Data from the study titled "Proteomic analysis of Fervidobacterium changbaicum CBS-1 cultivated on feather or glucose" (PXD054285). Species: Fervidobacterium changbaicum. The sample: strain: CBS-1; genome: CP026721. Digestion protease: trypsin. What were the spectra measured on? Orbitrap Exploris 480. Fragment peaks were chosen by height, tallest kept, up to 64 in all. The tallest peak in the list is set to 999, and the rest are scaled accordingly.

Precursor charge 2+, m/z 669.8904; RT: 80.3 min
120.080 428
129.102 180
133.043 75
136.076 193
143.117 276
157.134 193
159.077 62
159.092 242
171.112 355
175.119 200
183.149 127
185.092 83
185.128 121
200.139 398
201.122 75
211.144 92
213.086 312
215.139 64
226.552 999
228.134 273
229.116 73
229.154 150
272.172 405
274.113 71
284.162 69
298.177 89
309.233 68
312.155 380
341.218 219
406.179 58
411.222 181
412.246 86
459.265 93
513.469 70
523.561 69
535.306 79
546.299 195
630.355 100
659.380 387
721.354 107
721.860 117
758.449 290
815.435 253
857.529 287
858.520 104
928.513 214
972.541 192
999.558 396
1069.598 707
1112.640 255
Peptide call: GIVPDVVISGINR
How sure: confident
Modified residues: none | Chemical formula: C59H103N17O18 | Calculated mass: 1337.7667 Da | Precursor error: -0.3 ppm | Matched intensity: 34% | Bond coverage: 9 of 12 | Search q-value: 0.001 | From protein: 5'-nucleotidase SurE (surE, A0ABX5QRB2) | Position in protein: 87-99 | Organism: Fervidobacterium changbaicum | Precursor neutral mass: 1337.766 Da | Stretches of unproven order: G1-I2, G10-N12
Peak labels:
120.080 428 ?
129.102 180 ?
133.043 75 ?
136.076 193 ?
143.117 276 a(2)
157.134 193 ?
159.077 62 ?
159.092 242 ?
171.112 355 b(2)
175.119 200 y(1)
183.149 127 ?
185.092 83 ?
185.128 121 ?
200.139 398 ?
201.122 75 ?
211.144 92 ?
213.086 312 ?
215.139 64 ?
226.552 999 ?
228.134 273 ?
229.116 73 ?
229.154 150 ?
272.172 405 ?
274.113 71 ?
284.162 69 ?
298.177 89 ?
309.233 68 ?
312.155 380 int. VPD
341.218 219 ?
406.179 58 ?
411.222 181 int. VPDV
412.246 86 ?
459.265 93 y(4)
513.469 70 ?
523.561 69 ?
535.306 79 y(10)^2
546.299 195 y(5)
630.355 100 ?
659.380 387 y(6)
721.354 107 ?
721.860 117 ?
758.449 290 y(7)
815.435 253 ?
857.529 287 y(8)
858.520 104 ?
928.513 214 ?
972.541 192 y(9)
999.558 396 ?
1069.598 707 y(10)
1112.640 255 ?